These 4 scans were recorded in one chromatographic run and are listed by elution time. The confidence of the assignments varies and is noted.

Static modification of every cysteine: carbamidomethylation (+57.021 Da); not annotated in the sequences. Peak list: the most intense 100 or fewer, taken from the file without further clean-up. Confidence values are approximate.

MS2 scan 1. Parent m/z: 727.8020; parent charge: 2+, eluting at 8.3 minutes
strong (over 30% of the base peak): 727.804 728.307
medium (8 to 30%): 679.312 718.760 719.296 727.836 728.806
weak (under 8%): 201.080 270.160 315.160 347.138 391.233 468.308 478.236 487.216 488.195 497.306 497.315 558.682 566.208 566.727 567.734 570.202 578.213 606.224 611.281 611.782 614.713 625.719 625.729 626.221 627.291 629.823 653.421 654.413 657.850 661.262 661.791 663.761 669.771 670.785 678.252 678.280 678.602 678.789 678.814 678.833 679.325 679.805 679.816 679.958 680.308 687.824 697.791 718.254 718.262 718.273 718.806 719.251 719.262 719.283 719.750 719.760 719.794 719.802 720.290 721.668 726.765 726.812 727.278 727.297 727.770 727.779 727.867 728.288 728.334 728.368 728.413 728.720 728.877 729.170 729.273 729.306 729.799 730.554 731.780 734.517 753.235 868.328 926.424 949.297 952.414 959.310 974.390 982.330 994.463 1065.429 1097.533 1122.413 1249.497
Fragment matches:
- b_3-H3PO4, 347.138
- y_4, 497.315
- b_8(2+), 606.224
- y_5, 653.421
- p-H3PO4(2+), 678.814
- p-H2O(2+), 718.806
- p-NH3(2+), 719.283
- p(2+), 727.804
Matches:
* YNS(ph)Y(ph)NRPRPK, 0.60
* Y(ph)NS(ph)YNRPRPK, 0.10
* Y(ph)NSY(ph)NRPRPK, 0.10
* anything else, 0.20
Localization is not certain.

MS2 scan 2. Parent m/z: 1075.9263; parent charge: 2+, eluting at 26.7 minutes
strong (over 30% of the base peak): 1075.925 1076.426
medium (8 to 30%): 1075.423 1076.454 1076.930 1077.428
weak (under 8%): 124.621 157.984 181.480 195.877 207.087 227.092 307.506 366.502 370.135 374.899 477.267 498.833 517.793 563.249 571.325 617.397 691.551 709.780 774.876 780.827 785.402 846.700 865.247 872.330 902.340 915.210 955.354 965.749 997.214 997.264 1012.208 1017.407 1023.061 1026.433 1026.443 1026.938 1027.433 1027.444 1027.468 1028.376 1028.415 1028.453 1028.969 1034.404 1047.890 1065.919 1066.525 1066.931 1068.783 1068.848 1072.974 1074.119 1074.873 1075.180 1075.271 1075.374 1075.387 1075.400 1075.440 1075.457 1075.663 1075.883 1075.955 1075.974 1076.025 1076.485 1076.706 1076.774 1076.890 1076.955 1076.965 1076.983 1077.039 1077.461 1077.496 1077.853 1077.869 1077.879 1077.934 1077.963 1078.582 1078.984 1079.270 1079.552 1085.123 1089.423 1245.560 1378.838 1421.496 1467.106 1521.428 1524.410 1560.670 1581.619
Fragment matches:
- y_7, 902.340
- b_10-NH3, 1017.407
- b_10, 1034.404
- p(2+), 1075.925
- y_13, 1581.619
Matches:
* TAQDPGIS(ph)PSQSLCAES(ph)SR, 0.10
* TAQDPGIS(ph)PSQSLCAESS(ph)R, 0.10
* T(ph)AQDPGISPSQSLCAESS(ph)R, 0.10
* T(ph)AQDPGISPSQSLCAES(ph)SR, 0.10
* anything else, 0.60
Localization is not certain.

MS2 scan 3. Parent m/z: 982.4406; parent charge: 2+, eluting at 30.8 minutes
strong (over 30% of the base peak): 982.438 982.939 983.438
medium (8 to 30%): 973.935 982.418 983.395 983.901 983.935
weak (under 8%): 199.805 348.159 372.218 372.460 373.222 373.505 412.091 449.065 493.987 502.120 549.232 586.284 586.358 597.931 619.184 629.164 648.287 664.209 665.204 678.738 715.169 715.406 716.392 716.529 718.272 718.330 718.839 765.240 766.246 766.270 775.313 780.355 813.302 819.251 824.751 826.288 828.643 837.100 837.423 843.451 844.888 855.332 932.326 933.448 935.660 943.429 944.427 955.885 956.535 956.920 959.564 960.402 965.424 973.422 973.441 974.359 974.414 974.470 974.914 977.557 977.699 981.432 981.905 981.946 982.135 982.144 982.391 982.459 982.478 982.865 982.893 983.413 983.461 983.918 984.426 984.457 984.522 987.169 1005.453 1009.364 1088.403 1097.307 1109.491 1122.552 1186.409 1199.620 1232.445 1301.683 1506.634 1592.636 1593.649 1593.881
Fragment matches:
- y_3, 372.218
- y_5, 586.358
- b_4, 664.209
- y_6, 715.406
- b_5, 765.240
- b_5 isotope, 766.246
- y_7, 843.451
- p-H3PO4(2+), 933.448
- y_8, 956.535
- p-H2O(2+), 973.441
- p-NH3(2+), 973.935
- p(2+), 982.438
- y_10, 1199.620
- b_9-NH3, 1232.445
- b_12, 1592.636
- b_12 isotope, 1593.649
Matches:
* YQEY(ph)TNELQETLPQK, 0.90
* Y(ph)QEYTNELQETLPQK, 0.05
Localization is not certain.
PTMs: phosphorylation on Y4
Order taken from the database: Y1-Y4, N6-E7, T11-L12, P13-K15

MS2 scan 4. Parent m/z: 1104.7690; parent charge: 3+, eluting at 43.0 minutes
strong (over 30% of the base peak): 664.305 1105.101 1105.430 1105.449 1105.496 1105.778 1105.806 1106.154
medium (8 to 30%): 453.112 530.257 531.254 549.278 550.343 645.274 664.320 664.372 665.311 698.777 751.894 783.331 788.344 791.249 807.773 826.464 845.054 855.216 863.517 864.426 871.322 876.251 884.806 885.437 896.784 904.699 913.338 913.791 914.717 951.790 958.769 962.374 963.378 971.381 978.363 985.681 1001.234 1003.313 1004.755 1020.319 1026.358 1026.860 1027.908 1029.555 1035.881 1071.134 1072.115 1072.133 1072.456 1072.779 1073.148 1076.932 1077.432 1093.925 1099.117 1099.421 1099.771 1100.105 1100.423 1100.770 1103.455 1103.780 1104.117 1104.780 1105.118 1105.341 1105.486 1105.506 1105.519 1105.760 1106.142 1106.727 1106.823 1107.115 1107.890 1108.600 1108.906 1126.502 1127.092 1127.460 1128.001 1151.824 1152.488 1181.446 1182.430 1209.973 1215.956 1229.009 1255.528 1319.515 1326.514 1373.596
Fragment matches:
- y_4, 549.278
- y_5, 664.305
- y_5 isotope, 665.311
- y_7, 864.426
- b_15-H2O(2+), 896.784
- b_16-H3PO4(2+), 913.338
- b_17(2+), 1026.358
- b_17(2+) isotope, 1026.860
- p-H3PO4(3+), 1072.115
- p-H3PO4(3+) isotope, 1072.456
- b_18(2+), 1107.890
- b_19(2+), 1181.446
- b_20-H2O(2+), 1215.956
Matches:
* S(ph)AVHY(ph)DEESGSEEETLQYFSTVDPNYR, 0.50
* S(ph)AVHYDEES(ph)GSEEETLQYFSTVDPNYR, 0.10
* S(ph)AVHYDEESGS(ph)EEETLQYFSTVDPNYR, 0.05
* SAVHY(ph)DEES(ph)GSEEETLQYFSTVDPNYR, 0.05
* anything else, 0.30
Localization is not certain.

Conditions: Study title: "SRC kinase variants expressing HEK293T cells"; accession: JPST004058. The sample originates from Homo sapiens. Recorded for this sample: strain: HEK293T; material: cell lysate; extract: TiO2 phosphopeptide enrichment. The protein sample was treated with trypsin for digestion.